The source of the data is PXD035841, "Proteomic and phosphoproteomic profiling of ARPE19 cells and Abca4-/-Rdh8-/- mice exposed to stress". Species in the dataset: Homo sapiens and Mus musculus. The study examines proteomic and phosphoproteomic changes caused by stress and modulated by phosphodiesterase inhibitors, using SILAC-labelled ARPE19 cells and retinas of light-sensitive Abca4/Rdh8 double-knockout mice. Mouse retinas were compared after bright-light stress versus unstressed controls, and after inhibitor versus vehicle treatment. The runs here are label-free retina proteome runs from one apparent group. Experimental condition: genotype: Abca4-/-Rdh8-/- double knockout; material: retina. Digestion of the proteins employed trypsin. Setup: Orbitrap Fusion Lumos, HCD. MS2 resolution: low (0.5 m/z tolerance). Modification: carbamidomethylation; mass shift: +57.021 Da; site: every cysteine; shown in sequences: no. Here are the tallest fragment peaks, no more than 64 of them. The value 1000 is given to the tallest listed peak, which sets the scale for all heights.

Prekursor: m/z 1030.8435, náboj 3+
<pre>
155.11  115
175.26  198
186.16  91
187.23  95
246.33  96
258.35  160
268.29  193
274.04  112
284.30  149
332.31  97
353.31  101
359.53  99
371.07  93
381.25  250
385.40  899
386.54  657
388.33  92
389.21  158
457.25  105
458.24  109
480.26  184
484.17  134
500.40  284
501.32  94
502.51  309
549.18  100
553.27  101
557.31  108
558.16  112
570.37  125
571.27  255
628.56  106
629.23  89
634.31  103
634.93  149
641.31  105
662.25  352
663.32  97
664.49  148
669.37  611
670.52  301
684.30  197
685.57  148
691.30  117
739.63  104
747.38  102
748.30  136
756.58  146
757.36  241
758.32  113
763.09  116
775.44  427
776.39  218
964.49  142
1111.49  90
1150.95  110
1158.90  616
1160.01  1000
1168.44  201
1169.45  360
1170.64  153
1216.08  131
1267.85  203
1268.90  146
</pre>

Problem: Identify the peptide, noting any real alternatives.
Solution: DSEGLCIPCQPGEPGLLVGQINQQDPLR
Match probability: 99%
Alternative assignments: none

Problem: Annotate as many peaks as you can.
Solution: y1 (175.26) | y3 (385.40) | y4 (500.40) | y5 (628.56) | y6 (756.58) | y11 (1267.85) | y21^2 (1158.90) | b3 (332.31) | b4 (389.21) | b5 (502.51) | b6 (662.25) | b7 (775.44) | b7-H2O (757.36) | a6 or y11^2 (634.31) | b21^2 or y9 (1111.49) | y4 M+1 (501.32) | b6 M+1 (663.32) | b7-H2O M+1 (758.32) | y11 M+1 (1268.90)

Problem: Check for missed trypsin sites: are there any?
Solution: Count: 0.